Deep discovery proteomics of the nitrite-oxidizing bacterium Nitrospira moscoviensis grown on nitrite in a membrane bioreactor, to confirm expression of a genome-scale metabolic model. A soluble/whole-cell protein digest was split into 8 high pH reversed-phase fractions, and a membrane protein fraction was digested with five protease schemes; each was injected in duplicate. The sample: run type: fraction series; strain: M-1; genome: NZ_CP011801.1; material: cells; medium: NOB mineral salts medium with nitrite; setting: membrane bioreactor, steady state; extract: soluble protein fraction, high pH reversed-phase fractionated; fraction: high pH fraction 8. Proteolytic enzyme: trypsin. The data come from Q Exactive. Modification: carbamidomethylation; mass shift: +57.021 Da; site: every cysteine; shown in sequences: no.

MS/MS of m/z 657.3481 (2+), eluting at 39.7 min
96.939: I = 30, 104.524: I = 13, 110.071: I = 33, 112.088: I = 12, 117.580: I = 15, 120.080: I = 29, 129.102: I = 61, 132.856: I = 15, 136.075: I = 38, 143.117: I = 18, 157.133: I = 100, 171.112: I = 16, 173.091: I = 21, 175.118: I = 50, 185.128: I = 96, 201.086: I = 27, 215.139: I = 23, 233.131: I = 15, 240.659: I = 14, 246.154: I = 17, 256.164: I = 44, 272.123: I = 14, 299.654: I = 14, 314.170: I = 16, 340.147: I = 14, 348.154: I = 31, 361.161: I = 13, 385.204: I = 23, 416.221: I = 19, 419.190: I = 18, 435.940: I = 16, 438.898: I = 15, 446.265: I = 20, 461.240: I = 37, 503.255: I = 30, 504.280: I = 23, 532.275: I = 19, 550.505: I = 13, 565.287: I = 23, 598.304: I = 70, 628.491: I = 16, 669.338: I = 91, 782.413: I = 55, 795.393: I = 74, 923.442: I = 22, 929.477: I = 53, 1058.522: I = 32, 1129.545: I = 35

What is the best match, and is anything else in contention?
ALAEFIAHSQAR (confident)

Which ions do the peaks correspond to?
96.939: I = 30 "unknown", 104.524: I = 13 "unknown", 110.071: I = 33 "imm. H", 112.088: I = 12 "imm. R-NH3", 117.580: I = 15 "unknown", 120.080: I = 29 "imm. F", 129.102: I = 61 "unknown", 132.856: I = 15 "unknown", 136.075: I = 38 "unknown", 143.117: I = 18 "unknown", 157.133: I = 100 "a2", 171.112: I = 16 "unknown", 173.091: I = 21 "AE-CO internal", 175.118: I = 50 "y1", 185.128: I = 96 "b2", 201.086: I = 27 "AE internal", 215.139: I = 23 "unknown", 233.131: I = 15 "unknown", 240.659: I = 14 "unknown", 246.154: I = 17 "y2", 256.164: I = 44 "b3", 272.123: I = 14 "unknown", 299.654: I = 14 "unknown", 314.170: I = 16 "LAE internal", 340.147: I = 14 "unknown", 348.154: I = 31 "AEF internal", 361.161: I = 13 "unknown", 385.204: I = 23 "b4", 416.221: I = 19 "unknown", 419.190: I = 18 "unknown", 435.940: I = 16 "unknown", 438.898: I = 15 "unknown", 446.265: I = 20 "unknown", 461.240: I = 37 "y4", 503.255: I = 30 "unknown", 504.280: I = 23 "a5", 532.275: I = 19 "b5", 550.505: I = 13 "unknown", 565.287: I = 23 "y10(2+)", 598.304: I = 70 "y5", 628.491: I = 16 "unknown", 669.338: I = 91 "y6", 782.413: I = 55 "y7", 795.393: I = 74 "unknown", 923.442: I = 22 "unknown", 929.477: I = 53 "y8", 1058.522: I = 32 "y9", 1129.545: I = 35 "y10"

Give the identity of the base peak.
Assignment for m/z 157.133: a2, i.e. the first 2 residues (AL), charge 1+, minus CO.

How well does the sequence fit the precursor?
Calculated m/z 657.3517 implies an error of -5.4 ppm.